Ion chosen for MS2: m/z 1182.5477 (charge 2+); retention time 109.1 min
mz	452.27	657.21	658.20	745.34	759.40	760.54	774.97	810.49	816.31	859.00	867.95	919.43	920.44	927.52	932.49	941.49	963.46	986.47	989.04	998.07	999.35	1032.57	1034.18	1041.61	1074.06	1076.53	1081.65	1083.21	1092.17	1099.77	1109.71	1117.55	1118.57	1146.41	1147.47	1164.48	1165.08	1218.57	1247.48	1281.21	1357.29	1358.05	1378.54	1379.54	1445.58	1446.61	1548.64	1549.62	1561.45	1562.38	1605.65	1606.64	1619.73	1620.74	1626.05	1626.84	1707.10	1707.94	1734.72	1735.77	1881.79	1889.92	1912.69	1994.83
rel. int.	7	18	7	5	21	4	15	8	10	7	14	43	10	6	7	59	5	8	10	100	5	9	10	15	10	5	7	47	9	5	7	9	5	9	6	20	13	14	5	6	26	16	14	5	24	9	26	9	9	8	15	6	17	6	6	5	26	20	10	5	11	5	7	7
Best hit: [+304.2071]-FGSYC[+57.0215]PTTC[+57.0215]GIADFLSTY
Posterior probability: 99%
Modifications: a TMTpro tag on the N-terminus, carbamidomethylation on C5 and carbamidomethylation on C9
Chemical formula: C100[13C]7H155N21[15N]2O33S2
Mass error: +1.4 ppm
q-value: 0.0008
From protein: Fibrinogen gamma chain (FGG, P02679)
Neutral mass: 2363.081 Da
Peak labels: 919.43 (b5), 1548.64 (b11), 1445.58 (y13), 759.40 (b4), 1619.73 (b12), 1605.65 (y14), 1378.54 (b9), 1218.57 (b8), 1881.79 (b14), 1734.72 (b13), 920.44 (b5 M+1), 816.31 (y7), 1117.55 (b7), 1146.41 (y10), 1446.61 (y13 M+1), 1549.62 (b11 M+1), 986.47 (y9), 452.27 (b1), 1912.69 (y17), 1994.83 (b15), 1620.74 (b12 M+1), 1606.64 (y14 M+1), 1147.47 (y10 M+1), 1247.48 (y11), 1735.77 (b13 M+1), 1379.54 (b9 M+1), 745.34 (y6), 1118.57 (b7 M+1), 760.54 (b4 M+1)

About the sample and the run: The sample comes from Homo sapiens. Enzymatic digestion was performed using trypsin. Fragmentation was carried out by CID, with Orbitrap Eclipse as the instrument. Expect fragment mass errors of up to 0.5 m/z.